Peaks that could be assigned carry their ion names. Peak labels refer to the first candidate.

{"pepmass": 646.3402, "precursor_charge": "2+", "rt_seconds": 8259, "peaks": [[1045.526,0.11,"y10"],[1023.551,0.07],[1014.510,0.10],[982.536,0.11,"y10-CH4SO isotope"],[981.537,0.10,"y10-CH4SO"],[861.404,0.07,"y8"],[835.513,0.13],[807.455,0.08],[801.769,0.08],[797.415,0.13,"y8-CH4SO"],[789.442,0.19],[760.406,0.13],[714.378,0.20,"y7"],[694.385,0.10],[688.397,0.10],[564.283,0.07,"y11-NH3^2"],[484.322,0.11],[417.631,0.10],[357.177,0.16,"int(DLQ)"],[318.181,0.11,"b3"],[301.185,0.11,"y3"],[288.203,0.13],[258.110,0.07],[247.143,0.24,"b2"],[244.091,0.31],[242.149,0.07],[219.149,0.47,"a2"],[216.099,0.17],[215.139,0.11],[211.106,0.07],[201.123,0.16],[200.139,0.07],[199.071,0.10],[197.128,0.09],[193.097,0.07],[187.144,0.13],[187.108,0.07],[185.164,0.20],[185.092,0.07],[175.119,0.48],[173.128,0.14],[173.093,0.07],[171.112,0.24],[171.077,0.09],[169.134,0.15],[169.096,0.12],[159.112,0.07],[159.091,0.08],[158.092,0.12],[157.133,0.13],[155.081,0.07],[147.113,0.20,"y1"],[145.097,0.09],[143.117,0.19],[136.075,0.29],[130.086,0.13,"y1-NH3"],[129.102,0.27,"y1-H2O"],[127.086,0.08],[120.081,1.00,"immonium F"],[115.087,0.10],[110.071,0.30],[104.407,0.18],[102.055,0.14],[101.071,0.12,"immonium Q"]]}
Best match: FVALM[+15.9949]GDLQGPK - almost certain
PTMs: oxidation on M5; Formula: C58H94N14O17S; Precursor error: +1.3 ppm; Explained intensity: 37%; Cleavages seen: 6 of 11; Protein: Pyruvate kinase (pyk, A0ABR4RAY0); Taxon: Bordetella bronchiseptica; Neutral mass: 1290.666 Da

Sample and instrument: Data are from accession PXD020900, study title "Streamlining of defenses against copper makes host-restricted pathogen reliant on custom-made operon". Taxon: Bordetella bronchiseptica. Experimental condition: material: cells; medium: Stainer-Scholte medium. Digestion enzyme: trypsin. The data come from Q Exactive.